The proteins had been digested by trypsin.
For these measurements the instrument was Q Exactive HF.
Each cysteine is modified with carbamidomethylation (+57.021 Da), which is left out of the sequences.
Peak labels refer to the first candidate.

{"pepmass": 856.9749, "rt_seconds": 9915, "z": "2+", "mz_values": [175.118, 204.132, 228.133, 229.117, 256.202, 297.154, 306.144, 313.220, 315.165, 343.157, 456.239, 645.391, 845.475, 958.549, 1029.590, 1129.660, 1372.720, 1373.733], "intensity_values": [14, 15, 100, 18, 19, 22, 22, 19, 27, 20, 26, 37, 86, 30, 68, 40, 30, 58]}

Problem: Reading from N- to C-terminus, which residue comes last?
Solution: K, that is, lysine.

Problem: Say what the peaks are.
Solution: y2 at 204.132; b3 at 228.133; internal ID at 229.117; internal ALK at 313.220; y3-H2O at 315.165; b5 at 456.239; y6 at 645.391; y8 at 845.475; y9 at 958.549; y10 at 1029.590; y13 at 1372.720

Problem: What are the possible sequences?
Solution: {"GGIIDEVALAEALKEGK": "high"}

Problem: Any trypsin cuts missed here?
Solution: The enzyme failed to cut after K14, giving a count of 1.

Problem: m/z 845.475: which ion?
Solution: The peak at m/z 845.475 is assigned to y8, which represents the last 8 residues (AEALKEGK), charge 1+.

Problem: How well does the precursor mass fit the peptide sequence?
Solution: The expected m/z is 856.9751, making the error -0.2 ppm.

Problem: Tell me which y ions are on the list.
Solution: y2, y6, y8, y9, y10 and y13.